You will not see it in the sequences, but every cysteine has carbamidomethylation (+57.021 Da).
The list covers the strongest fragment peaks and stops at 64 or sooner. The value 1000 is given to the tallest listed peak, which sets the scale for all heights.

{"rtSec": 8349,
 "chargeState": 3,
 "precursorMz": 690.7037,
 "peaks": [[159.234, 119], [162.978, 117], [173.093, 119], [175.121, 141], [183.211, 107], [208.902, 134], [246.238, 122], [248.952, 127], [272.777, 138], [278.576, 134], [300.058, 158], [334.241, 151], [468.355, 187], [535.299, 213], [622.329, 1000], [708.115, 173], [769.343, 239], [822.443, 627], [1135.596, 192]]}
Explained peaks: 175.121 [y1], 535.299 [y5], 622.329 [y6], 822.443 [y8], 769.343 [b7], 173.093 [a2]
Best hit: AEDDQPLPGVLLSLSGGVFR
Conf.: strong, 90%
Runners-up: none
Molecular formula: C92H148N24O30
Matched intensity: 56%
Cleavages seen: 5 of 19
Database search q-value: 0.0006
From protein: BOS complex subunit NOMO1 (Nomo1, Q6GQT9)
Location: 876-895

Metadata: This sample is of Mus musculus origin. Ten commonly used mouse syngeneic tumor models were characterised by proteomics, alongside genomics and transcriptomics, to compare them with human tumors for immuno-oncology model selection. Cells grown in vitro and tumors grown in immunocompetent strain-matched mice were split into membrane-enriched and soluble fractions. These runs are membrane fractions, one per model. Recorded for this sample: strain: F9; tumor type: teratocarcinoma; extract: membrane-enriched fraction. Cleavage enzyme: trypsin. Spectra were acquired by HCD fragmentation; the instrument was Q Exactive.